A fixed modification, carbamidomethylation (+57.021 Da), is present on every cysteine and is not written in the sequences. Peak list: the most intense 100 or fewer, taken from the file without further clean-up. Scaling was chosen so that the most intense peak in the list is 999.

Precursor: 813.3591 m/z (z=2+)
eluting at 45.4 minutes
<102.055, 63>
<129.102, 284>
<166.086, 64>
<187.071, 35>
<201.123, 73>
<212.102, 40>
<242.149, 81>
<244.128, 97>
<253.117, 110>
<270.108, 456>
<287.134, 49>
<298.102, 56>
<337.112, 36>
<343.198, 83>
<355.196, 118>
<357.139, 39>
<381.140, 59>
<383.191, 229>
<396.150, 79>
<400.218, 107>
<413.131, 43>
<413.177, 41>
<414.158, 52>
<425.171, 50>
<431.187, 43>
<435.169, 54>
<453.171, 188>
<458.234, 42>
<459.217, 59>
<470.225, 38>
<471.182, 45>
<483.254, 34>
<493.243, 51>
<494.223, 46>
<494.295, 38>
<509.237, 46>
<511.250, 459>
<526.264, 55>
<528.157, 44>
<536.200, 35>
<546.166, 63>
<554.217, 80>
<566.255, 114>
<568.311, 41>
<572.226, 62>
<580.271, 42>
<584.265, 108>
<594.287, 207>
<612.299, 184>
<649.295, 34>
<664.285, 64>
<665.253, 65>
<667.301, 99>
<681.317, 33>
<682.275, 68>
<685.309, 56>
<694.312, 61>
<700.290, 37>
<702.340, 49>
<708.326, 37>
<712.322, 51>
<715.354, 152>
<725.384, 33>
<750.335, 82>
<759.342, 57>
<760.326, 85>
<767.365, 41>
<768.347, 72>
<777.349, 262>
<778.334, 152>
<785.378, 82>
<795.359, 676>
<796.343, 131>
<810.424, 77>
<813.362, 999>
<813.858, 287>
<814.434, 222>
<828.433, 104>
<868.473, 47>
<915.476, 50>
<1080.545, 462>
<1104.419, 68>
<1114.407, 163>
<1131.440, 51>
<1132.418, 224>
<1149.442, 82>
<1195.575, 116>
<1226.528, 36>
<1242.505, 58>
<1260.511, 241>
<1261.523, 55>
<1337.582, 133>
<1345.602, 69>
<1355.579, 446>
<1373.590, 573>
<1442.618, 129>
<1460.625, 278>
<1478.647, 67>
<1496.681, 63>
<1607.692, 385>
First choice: EGEDDPDRSMKLSF
Chance of being right: 0.99
Other contenders: none found
Modifications: none
Chemical formula: C67H104N18O27S
Error: -0.2 ppm
Explained intensity: 40%
Bonds covered: 8 of 13
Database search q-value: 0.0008
Organism: Mus musculus
Stretches of unproven order: E1-G2, E3-D4, P6-D7, R8-M10
Labelled peaks:
mz,ion
102.055,a(1)
166.086,y(1)
187.071,b(2)
253.117,y(2)
298.102,b(3)-H2O
413.131,b(4)-H2O
494.295,y(4)
528.157,b(5)-H2O
546.166,b(5)
715.354,PDRSMK internal
813.362,prec++
813.858,prec++ M+1
868.473,y(7)
1080.545,y(9)
1104.419,a(10)
1114.407,b(10)-H2O
1132.418,b(10)
1195.575,y(10)
1242.505,b(11)-H2O
1260.511,b(11)
1261.523,b(11) M+1
1345.602,a(12)
1355.579,b(12)-H2O
1373.590,b(12)
1442.618,b(13)-H2O
1460.625,b(13)
1478.647,y(13)-H2O

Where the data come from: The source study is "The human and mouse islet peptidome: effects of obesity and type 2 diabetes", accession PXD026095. Species listed for the study: Homo sapiens and Mus musculus. A protease was not used on the sample before the peptides were measured. Acquisition instrument: Q Exactive.